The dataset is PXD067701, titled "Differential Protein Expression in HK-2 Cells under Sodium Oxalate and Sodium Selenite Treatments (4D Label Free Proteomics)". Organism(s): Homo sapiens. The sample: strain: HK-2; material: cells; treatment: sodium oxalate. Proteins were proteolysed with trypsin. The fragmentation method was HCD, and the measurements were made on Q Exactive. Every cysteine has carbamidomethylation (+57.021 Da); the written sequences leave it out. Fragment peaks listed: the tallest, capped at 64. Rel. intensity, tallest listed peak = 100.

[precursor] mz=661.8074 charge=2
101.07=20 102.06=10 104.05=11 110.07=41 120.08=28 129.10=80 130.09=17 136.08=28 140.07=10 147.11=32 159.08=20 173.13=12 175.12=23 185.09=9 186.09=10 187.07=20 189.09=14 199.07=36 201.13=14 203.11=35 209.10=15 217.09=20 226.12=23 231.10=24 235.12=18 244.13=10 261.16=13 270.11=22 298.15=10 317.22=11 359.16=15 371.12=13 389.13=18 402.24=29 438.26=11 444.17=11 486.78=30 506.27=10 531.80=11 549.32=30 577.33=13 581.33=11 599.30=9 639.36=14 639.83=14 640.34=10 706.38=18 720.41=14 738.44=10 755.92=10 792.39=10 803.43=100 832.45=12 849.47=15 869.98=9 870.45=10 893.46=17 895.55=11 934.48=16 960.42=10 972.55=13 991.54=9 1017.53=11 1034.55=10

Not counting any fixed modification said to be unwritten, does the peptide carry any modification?
Yes, specifically deamidation on N1.

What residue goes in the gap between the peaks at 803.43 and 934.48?
The observed gap, 131.05, agrees with the residue mass of methionine (M), 131.04.

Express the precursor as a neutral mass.
1321.600 Da; that is (m/z − 1.00728) times 2.

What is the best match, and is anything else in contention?
#1 N[+0.9840]ASDMPETITSR [98%]

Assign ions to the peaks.
imm E at 102.06, imm M at 104.05, a2 at 159.08, y1 at 175.12, b2 at 187.07, b4-H2O at 371.12, b4 at 389.13, y6 at 706.38, y7 at 803.43, y8 at 934.48